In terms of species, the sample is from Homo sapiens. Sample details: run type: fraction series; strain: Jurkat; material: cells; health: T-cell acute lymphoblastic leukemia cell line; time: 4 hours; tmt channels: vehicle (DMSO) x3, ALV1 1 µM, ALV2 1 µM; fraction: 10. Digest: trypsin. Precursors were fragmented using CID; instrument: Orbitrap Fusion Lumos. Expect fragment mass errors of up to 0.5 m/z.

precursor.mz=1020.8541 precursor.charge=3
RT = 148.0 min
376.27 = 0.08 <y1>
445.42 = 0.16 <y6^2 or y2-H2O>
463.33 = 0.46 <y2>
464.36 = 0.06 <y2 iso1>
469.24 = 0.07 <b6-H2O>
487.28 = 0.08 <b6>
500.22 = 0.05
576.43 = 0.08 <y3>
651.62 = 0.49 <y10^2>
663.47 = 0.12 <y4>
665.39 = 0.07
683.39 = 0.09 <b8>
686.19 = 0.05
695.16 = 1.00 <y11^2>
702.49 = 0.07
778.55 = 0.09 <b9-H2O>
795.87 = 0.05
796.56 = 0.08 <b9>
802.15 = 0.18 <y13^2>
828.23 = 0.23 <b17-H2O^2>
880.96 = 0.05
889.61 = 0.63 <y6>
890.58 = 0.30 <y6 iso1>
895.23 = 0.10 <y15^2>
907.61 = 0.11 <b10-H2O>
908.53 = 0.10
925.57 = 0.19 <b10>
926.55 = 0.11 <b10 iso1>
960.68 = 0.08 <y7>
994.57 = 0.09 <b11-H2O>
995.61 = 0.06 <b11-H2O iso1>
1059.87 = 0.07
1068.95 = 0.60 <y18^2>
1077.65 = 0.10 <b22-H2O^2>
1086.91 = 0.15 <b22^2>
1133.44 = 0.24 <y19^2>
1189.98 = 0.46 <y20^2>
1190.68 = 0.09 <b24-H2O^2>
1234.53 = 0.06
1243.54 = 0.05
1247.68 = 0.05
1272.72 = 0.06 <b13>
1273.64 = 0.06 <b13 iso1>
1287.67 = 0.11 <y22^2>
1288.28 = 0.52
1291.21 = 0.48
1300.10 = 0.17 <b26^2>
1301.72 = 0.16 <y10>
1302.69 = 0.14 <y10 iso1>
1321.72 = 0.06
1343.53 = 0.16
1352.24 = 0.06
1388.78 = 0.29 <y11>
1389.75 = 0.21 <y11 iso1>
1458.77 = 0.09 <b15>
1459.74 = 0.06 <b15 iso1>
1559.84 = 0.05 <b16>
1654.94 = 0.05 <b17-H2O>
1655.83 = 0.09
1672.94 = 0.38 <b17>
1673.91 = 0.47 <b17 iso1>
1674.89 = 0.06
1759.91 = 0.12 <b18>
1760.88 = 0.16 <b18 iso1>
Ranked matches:
  SLGTGAPVIESPYGETISPEDAPESISK(+229.16) (prob. 99%)
Elemental formula: C131[13C]4H215N30[15N]O49; Calculated mass: 3059.5389 Da; Mass error: +0.5 ppm; Explained intensity: 81%; Bond coverage: 15 of 27; Source protein: Cleavage stimulation factor subunit 2 (CSTF2, P33240); Location: 103-130; Taxon: Homo sapiens; Observed mass: 3059.540 Da; Order taken from the database: S1-A6, P7-V8, S11-Y13, G14-E15, P19-D21, P23-E24